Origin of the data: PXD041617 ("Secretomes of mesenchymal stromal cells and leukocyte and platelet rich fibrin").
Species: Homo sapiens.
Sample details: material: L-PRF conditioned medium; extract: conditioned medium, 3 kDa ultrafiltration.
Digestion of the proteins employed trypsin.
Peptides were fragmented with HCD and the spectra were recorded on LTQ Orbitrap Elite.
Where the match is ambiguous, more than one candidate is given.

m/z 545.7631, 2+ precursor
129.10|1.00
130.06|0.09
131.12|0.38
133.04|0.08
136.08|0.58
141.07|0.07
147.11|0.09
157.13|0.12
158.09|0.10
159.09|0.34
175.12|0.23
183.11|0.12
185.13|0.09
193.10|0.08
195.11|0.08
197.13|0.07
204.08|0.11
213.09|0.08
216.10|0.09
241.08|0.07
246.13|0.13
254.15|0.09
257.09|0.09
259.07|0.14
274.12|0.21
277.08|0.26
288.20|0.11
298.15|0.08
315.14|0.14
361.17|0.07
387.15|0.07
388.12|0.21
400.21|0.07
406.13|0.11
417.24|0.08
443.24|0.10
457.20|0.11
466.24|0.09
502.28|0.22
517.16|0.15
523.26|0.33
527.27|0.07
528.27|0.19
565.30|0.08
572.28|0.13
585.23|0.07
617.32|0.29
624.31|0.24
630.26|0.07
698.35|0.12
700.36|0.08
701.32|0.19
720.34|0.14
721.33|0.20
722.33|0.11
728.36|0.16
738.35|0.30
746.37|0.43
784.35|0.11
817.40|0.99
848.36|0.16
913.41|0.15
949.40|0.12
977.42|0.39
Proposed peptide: LC[+57.0215]AEAEELR
P(correct): 0.99
Molecular formula: C44H75N13O17S
Theoretical neutral mass: 1089.5125 Da
Precursor mass error: -0.7 ppm
Cleavages seen: 6 of 8
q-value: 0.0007
Organism: Homo sapiens
Order not shown by the fragments: L1-C2, A5-E6
Marked peaks:
- Imm-C(cam), 133.04
- y1-NH3, 158.09
- y1, 175.12
- a2, 246.13
- b2, 274.12
- y2, 288.20
- y3, 417.24
- y4-H2O, 528.27
- y5, 617.32
- y6-H2O, 728.36
- y6, 746.37
- y7, 817.40